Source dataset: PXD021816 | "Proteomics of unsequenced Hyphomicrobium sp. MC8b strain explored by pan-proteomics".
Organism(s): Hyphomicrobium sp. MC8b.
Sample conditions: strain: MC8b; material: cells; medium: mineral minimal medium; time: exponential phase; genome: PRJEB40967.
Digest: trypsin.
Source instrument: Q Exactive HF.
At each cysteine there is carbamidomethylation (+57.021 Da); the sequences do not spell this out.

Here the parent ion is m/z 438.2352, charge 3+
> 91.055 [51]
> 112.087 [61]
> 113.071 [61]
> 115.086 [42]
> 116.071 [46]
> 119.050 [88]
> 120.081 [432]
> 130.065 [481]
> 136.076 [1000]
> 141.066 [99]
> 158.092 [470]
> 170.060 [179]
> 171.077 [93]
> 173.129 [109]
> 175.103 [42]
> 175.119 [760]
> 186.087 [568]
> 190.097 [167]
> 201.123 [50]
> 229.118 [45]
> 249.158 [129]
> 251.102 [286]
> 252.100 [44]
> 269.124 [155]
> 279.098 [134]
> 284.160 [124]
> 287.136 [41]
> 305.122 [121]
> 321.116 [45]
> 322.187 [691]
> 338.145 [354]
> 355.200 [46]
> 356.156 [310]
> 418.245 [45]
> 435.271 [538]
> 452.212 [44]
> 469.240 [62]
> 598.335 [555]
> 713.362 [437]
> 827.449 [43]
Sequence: NATSILDYIFR
Certainty: near certain
Chemical formula: C60H93N15O18
Intensity explained: 75%
Backbone bonds with an ion: 7 of 10
What each peak is: immonium Y at 136.076 | y1 at 175.119 | y2 at 322.187 | b2 at 186.087 | y4 at 598.335 | y3 at 435.271 | a2 at 158.092 | y5 at 713.362 | immonium F at 120.081 | b4-H2O at 356.156 | internal-DY-CO at 251.102 | b3-H2O at 269.124 | internal-DY at 279.098 | internal-SI-CO at 173.129 | b5-H2O at 469.240 | immonium R-NH3 at 112.087 | internal-SI at 201.123 | internal-LD at 229.118 | y3-NH3 at 418.245 | b3 at 287.136